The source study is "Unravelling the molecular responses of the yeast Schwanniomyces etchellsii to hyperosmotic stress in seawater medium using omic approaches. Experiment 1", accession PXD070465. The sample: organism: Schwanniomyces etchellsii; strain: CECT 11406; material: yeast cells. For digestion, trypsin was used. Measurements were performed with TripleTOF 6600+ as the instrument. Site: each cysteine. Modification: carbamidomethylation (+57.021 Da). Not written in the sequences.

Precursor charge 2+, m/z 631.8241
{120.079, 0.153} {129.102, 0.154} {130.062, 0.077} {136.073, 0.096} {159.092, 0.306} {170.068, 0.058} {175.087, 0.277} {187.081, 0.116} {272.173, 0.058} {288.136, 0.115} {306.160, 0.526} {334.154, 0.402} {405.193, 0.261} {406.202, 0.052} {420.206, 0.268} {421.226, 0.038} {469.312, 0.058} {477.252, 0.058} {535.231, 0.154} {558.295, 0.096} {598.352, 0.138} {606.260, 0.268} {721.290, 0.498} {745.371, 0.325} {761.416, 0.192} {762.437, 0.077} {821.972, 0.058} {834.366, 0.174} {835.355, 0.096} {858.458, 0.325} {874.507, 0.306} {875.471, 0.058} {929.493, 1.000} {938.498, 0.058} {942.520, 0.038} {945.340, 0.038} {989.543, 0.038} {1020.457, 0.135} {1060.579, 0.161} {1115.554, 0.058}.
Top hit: FWALDPIDGTK, confident
Calculated mass: 1261.6343 Da | Precursor error: -0.5 ppm | Matched intensity: 53% | Cleavages seen: 5 of 10 | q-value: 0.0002 | Precursor neutral mass: 1261.634 Da | Order taken from the database: D5-I7, D8-K11
Interpreted peaks:
{120.079, 0.153} [F immonium] {129.102, 0.154} [y1-H2O] {130.062, 0.077} [?] {136.073, 0.096} [?] {159.092, 0.306} [W immonium] {170.068, 0.058} [?] {175.087, 0.277} [?] {187.081, 0.116} [?] {272.173, 0.058} [?] {288.136, 0.115} [?] {306.160, 0.526} [a2] {334.154, 0.402} [b2] {405.193, 0.261} [b3] {406.202, 0.052} [?] {420.206, 0.268} [y4] {421.226, 0.038} [y8-NH3++] {469.312, 0.058} [?] {477.252, 0.058} [?] {535.231, 0.154} [?] {558.295, 0.096} [y10++] {598.352, 0.138} [?] {606.260, 0.268} [?] {721.290, 0.498} [?] {745.371, 0.325} [y7] {761.416, 0.192} [?] {762.437, 0.077} [?] {821.972, 0.058} [?] {834.366, 0.174} [?] {835.355, 0.096} [?] {858.458, 0.325} [y8] {874.507, 0.306} [?] {875.471, 0.058} [?] {929.493, 1.000} [y9] {938.498, 0.058} [?] {942.520, 0.038} [?] {945.340, 0.038} [?] {989.543, 0.038} [?] {1020.457, 0.135} [?] {1060.579, 0.161} [?] {1115.554, 0.058} [y10].